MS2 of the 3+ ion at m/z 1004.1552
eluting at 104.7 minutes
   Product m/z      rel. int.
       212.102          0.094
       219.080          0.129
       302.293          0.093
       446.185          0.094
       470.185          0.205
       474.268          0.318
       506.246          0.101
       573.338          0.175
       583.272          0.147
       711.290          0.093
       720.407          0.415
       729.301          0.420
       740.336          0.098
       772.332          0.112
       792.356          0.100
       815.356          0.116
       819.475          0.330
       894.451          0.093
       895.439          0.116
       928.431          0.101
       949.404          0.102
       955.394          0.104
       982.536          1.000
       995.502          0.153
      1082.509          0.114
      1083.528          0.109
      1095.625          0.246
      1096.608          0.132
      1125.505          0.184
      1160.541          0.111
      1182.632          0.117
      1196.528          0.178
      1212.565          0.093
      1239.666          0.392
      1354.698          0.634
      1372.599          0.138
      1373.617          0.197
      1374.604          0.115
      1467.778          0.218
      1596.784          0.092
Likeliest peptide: SDDKGPEPEGLAM[Oxidation]AEIDGSIYVFVGLER (confidence 0.99)
Modified residues: oxidation on M13
Elemental formula: C131H204N32O47S
Monoisotopic mass: 3009.4277 Da
Intensity explained: 68%
Protein's organism: Ectocarpus siliculosus
Measured neutral mass: 3009.444 Da
Order taken from the database: S1-K4, G5-E7, P8-E9, G10-L11, M13-E15, G25-R28
Ions assigned: 219.080 (internal-AM[Oxidation]), 446.185 (b4), 474.268 (y4), 573.338 (y5), 711.290 (b7-18), 720.407 (y6), 729.301 (b7), 772.332 (b15^2+), 819.475 (y7), 949.404 (b19-18^2+), 955.394 (b9), 982.536 (y8), 1095.625 (y9), 1125.505 (b11), 1182.632 (y10), 1196.528 (b12), 1239.666 (y11), 1354.698 (y12), 1467.778 (y13)
Probably mixed in: NPEEIPFTSTGAEYVC[Carbamidomethyl]ESTGAFLTEEK (3+, m/z 1002.79): 212.102 (b2), 470.185 (b4), 506.246 (y4), 583.272 (b5), 894.451 (y8), 995.502 (y9), 1373.617 (b13)

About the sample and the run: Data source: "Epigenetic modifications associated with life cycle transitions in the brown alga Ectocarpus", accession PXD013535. The material is from Ectocarpus siliculosus. Experimental condition: strain: Ec32; material: histones from isolated nuclei; extract: acid-extracted histones, SDS-PAGE gel band, protease digest. Enzyme: trypsin. Instrument: Q Exactive HF-X (fragmentation by HCD).